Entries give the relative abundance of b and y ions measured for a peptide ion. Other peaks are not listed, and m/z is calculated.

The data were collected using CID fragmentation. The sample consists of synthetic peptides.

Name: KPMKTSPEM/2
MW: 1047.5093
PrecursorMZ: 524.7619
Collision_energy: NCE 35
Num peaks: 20
150.06 1 y1
226.15 6 b2
243.15 1 b4++
279.10 2 y2
337.19 1 b6++
357.20 7 b3
376.15 28 y3
385.72 2 b7++
450.24 54 b8++
460.71 57 y8++
463.19 9 y4
485.29 9 b4
564.23 2 y5
586.34 5 b5
673.37 21 b6
692.33 11 y6
770.42 3 b7
823.37 19 y7
899.47 11 b8
920.42 100 y8

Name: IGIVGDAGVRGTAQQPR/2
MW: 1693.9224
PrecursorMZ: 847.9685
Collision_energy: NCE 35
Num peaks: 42
272.17 2 y2
284.20 1 b3
383.27 1 b4
400.23 1 y3
440.29 1 b5
457.25 1 y8++
469.77 1 b10++
498.29 1 b11++
506.79 1 y9++
528.29 1 y4
535.30 2 y10++
548.81 2 b12++
555.31 1 b6
570.82 100 y11++
584.33 1 b13++
599.33 3 y5
626.35 1 b7
628.33 2 y12++
648.36 1 b14++
656.84 1 y13++
683.37 1 b8
700.37 2 y6
706.37 2 y14++
712.39 1 b15++
757.40 14 y7
762.92 2 y15++
782.44 1 b9
791.43 1 y16++
913.50 1 y8
938.54 4 b10
995.56 2 b11
1012.56 1 y9
1069.59 1 y10
1096.61 1 b12
1140.62 2 y11
1167.65 2 b13
1255.65 1 y12
1295.71 9 b14
1312.67 1 y13
1411.74 1 y14
1423.77 7 b15
1520.82 1 b16

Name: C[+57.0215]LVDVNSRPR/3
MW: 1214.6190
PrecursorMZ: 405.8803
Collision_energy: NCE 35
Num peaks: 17
175.12 1 y1
258.16 1 y4++
272.17 1 y2
274.12 8 b2
315.18 3 y5++
364.71 17 y6++
373.19 3 b3
422.23 23 y7++
428.27 1 y3
471.76 100 y8++
488.22 2 b4
528.30 5 y9++
629.35 1 y5
701.33 1 b6
728.42 1 y6
843.44 1 y7
944.46 1 b8

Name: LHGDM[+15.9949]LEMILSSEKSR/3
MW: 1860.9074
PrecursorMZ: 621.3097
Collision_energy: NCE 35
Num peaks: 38
175.12 1 y1
212.10 1 b4++
251.15 10 b2
260.15 1 y4++
262.15 2 y2
303.66 1 y5++
308.17 1 b3
342.16 1 b6++
347.18 2 y6++
390.25 2 y3
403.72 3 y7++
406.68 1 b7++
423.20 1 b4
460.26 2 y8++
472.20 5 b8++
519.29 3 y4
525.78 1 y9++
528.75 4 b9++
570.23 2 b5
585.29 4 b10++
590.31 5 y10++
606.32 11 y5
628.80 1 b11++
672.32 1 b12++
693.35 11 y6
720.37 8 y12++
777.88 4 y13++
800.89 6 b14++
806.39 100 y14++
806.44 100 y7
874.92 3 y15++
919.52 2 y8
943.40 3 b8
1050.56 1 y9
1056.49 3 b9
1169.57 1 b10
1256.60 1 b11
1472.68 1 b13

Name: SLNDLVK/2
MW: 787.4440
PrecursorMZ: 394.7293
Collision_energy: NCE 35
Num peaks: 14
147.11 5 y1
201.12 26 b2
237.65 1 y4++
246.18 3 y2
294.67 1 y5++
315.17 1 b3
351.21 2 y6++
359.27 1 y3
430.19 1 b4
474.29 3 y4
543.28 1 b5
588.34 100 y5
642.35 5 b6
701.42 1 y6

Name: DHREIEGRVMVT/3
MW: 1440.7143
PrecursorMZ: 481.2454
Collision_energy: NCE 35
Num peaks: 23
205.10 1 b3++
219.13 2 y2
253.09 3 b2
269.62 3 b4++
303.18 2 y5++
326.16 7 b5++
350.17 1 y3
390.69 7 b6++
419.20 1 b7++
449.24 1 y4
452.75 1 y8++
497.25 2 b8++
538.24 4 b4
546.78 4 b9++
595.32 14 y10++
612.30 37 b10++
651.32 1 b5
661.84 90 b11++
662.37 100 y6
780.36 1 b6
791.41 6 y7
837.38 1 b7
904.49 1 y8

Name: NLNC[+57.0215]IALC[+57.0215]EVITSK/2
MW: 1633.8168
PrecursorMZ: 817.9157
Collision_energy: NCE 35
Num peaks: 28
234.14 2 y2
335.19 27 y3
342.18 4 b3
448.28 20 y4
475.25 1 y8++
502.21 11 b4
547.34 9 y5
567.32 1 y10++
615.29 20 b5
647.33 1 y11++
676.39 15 y6
686.33 16 b6
704.35 42 y12++
760.89 11 y13++
799.41 23 b7
836.42 51 y7
949.50 46 y8
959.44 5 b8
1020.54 100 y9
1088.49 4 b9
1133.62 26 y10
1187.55 18 b10
1293.65 26 y11
1300.64 28 b11
1401.69 7 b12
1407.70 22 y12
1488.72 2 b13
1520.78 1 y13

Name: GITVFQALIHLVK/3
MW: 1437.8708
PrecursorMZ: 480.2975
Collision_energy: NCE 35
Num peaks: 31
147.11 1 y1
171.11 14 b2
180.14 1 y3++
246.18 1 y2
248.67 2 y4++
272.16 6 b3
305.21 3 y5++
359.27 2 y3
361.75 5 y6++
371.23 4 b4
397.27 3 y7++
461.30 6 y8++
496.32 7 y4
518.30 1 b5
534.83 100 y9++
540.81 1 b10++
584.37 23 y10++
597.36 1 b11++
609.41 14 y5
646.89 2 b12++
691.43 1 y12++
717.39 1 b7
722.49 5 y6
793.53 4 y7
830.48 1 b8
921.59 1 y8
943.56 1 b9
1068.66 1 y9
1080.62 1 b10
1167.72 1 y10
1193.70 1 b11

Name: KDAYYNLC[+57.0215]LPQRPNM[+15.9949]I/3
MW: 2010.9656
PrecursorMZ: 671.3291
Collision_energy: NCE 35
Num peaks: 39
244.13 1 b2
279.14 2 y2
315.17 1 b3
321.15 1 b5++
378.17 1 b6++
393.18 1 y3
434.71 4 b7++
436.23 74 y7++
478.23 5 b4
490.23 21 y4
492.77 13 y8++
514.73 13 b8++
571.27 43 b9++
572.78 11 y9++
619.80 4 b10++
629.33 9 y10++
641.29 6 b5
646.33 18 y5
683.83 7 b11++
686.35 2 y11++
755.34 6 b6
761.88 63 b12++
767.88 2 y12++
774.39 5 y6
810.40 3 b13++
849.41 2 y13++
867.43 15 b14++
868.42 11 b7
871.45 100 y7
884.93 2 y14++
940.94 58 b15++
942.44 16 y15++
984.53 10 y8
1028.45 12 b8
1141.53 30 b9
1144.56 3 y9
1238.59 1 b10
1257.64 1 y10
1366.65 1 b11

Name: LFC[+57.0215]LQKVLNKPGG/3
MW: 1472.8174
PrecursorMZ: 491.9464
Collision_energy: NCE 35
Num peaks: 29
230.11 2 y3
261.16 10 b2
293.17 1 y6++
342.71 1 y7++
358.21 2 y4
395.72 3 b6++
406.75 4 y8++
421.19 6 b3
445.25 7 b7++
470.78 6 y9++
472.25 15 y5
501.79 1 b8++
527.32 14 y10++
534.27 1 b4
558.82 1 b9++
585.34 21 y6
607.34 100 y11++
622.86 1 b10++
662.33 4 b5
671.39 1 b11++
680.87 38 y12++
684.40 4 y7
699.90 1 b12++
790.43 3 b6
812.50 1 y8
889.50 3 b7
940.56 1 y9
1002.58 1 b8
1116.62 1 b9

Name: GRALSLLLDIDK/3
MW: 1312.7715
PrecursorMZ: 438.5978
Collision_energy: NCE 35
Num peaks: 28
143.09 1 b3++
147.11 1 y1
214.13 2 b2
243.15 1 b5++
262.14 2 y2
299.69 16 b6++
302.17 32 y5++
356.23 100 b7++
358.71 34 y6++
375.22 8 y3
412.77 43 b8++
415.26 6 y7++
458.77 1 y8++
470.28 8 b9++
485.28 7 b5
490.25 53 y4
526.83 6 b10++
550.83 77 y10++
584.34 6 b11++
598.37 39 b6
603.33 98 y5
711.45 20 b7
716.42 20 y6
824.54 1 b8
829.50 1 y7
916.53 1 y8
939.56 1 b9
1052.65 1 b10

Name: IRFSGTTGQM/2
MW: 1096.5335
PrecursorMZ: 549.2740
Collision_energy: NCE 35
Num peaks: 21
270.19 16 b2
278.12 7 y2
281.16 1 b5++
335.14 9 y3
382.21 3 b7++
410.72 10 b8++
417.26 7 b3
436.19 16 y4
474.75 100 b9++
492.73 1 y9++
504.29 17 b4
537.23 4 y5
561.31 7 b5
594.26 7 y6
662.36 39 b6
681.29 4 y7
763.41 48 b7
820.43 24 b8
828.36 17 y8
948.49 42 b9
984.46 1 y9

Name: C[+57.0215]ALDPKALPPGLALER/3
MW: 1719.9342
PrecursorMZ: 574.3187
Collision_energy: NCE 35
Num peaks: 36
175.12 1 y1
209.13 1 y3++
232.08 5 b2
301.19 1 y5++
304.16 3 y2
329.70 1 y6++
343.17 1 b6++
345.16 7 b3
378.22 6 y7++
417.25 4 y3
426.75 84 y8++
435.23 12 b8++
460.19 30 b4
483.76 25 b9++
488.28 5 y4
518.81 3 y10++
532.28 5 b10++
557.24 9 b5
560.79 5 b11++
601.37 3 y5
617.34 6 b12++
631.39 71 y12++
658.39 6 y6
685.33 2 b6
688.90 10 y13++
709.40 2 b14++
745.44 100 y14++
755.44 28 y7
756.37 15 b7
773.92 4 b15++
780.96 3 y15++
852.49 20 y8
869.45 41 b8
965.58 1 y9
966.51 1 b9
1036.61 1 y10

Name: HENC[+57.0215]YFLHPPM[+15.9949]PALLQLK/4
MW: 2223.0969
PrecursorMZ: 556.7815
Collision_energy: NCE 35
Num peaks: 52
191.08 1 b3++
251.17 1 y4++
260.20 2 y2
267.11 1 b2
271.09 3 b4++
343.23 1 y6++
352.63 10 b5++
381.15 1 b3
388.26 2 y3
391.76 33 y7++
400.17 1 b9+++
426.16 15 b6++
465.28 1 y8++
481.54 76 b11+++
482.70 34 b7++
501.34 19 y4
507.63 2 y13+++
513.80 14 y9++
513.89 14 b12+++
537.57 72 b13+++
541.18 34 b4
551.23 3 b8++
562.33 2 y10++
575.26 6 b14+++
599.76 15 b9++
612.96 4 b15+++
614.42 68 y5
615.32 27 y15+++
648.28 3 b10++
653.34 1 y16+++
655.64 1 b16+++
685.46 3 y6
687.40 22 y12++
704.25 10 b5
721.80 100 b11++
760.94 59 y13++
770.33 1 b12++
782.51 53 y7
805.85 14 b13++
842.47 3 y14++
851.31 4 b6
862.39 3 b14++
918.93 1 b15++
922.48 1 y15++
929.55 1 y8
964.40 1 b7
979.51 1 y16++
982.96 1 b16++
1026.60 1 y9
1101.46 1 b8
1123.65 1 y10
1198.51 1 b9